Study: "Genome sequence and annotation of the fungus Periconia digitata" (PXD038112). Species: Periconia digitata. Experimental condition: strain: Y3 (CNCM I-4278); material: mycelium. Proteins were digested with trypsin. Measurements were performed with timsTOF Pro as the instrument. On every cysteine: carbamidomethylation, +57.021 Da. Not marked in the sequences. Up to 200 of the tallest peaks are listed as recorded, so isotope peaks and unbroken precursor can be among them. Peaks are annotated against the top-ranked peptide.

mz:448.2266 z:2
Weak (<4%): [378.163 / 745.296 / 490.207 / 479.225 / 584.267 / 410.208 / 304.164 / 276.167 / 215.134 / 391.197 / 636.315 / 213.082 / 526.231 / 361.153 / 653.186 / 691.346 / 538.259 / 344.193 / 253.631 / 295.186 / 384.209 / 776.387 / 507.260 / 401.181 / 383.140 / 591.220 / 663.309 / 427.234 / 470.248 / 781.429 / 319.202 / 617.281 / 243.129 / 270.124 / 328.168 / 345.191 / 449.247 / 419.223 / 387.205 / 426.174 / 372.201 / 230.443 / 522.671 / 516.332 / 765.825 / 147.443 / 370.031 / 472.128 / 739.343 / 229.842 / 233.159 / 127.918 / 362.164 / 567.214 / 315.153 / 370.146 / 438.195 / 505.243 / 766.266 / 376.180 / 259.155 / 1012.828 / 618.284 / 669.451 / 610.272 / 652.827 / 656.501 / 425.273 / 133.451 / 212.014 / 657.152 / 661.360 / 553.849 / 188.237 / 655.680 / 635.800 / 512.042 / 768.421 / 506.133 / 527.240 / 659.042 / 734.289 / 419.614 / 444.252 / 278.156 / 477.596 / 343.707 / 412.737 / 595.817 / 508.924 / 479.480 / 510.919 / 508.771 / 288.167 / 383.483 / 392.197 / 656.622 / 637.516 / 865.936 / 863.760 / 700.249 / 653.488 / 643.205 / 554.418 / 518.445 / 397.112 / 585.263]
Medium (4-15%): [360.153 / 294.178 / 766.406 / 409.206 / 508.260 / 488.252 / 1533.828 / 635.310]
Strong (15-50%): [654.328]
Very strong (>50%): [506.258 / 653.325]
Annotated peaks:
294.178: y2+
409.206: y3+
506.258: y4+
253.631: y4++
653.325: y5+
766.406: y6+
243.129: b2+
276.167: y2-H2O+
391.197: y3-H2O+
488.252: y4-H2O+
635.310: y5-H2O+
584.267: b5-H2O+
215.134: a2+
360.153: internal FPD
361.153: internal FPD isotope
392.197: y3-H2O+ isotope
410.208: y3+ isotope
507.260: y4+ isotope
636.315: y5-H2O+ isotope
654.328: y5+ isotope
What it could be:
* ELFPDFK (secure, 99%)
Modifications: none
Elemental formula: C44H62N8O12
Calculated monoisotopic mass: 894.4487 Da
Bonds covered: 5 of 6
Taxon: Periconia digitata
Order not shown by the fragments: F6-K7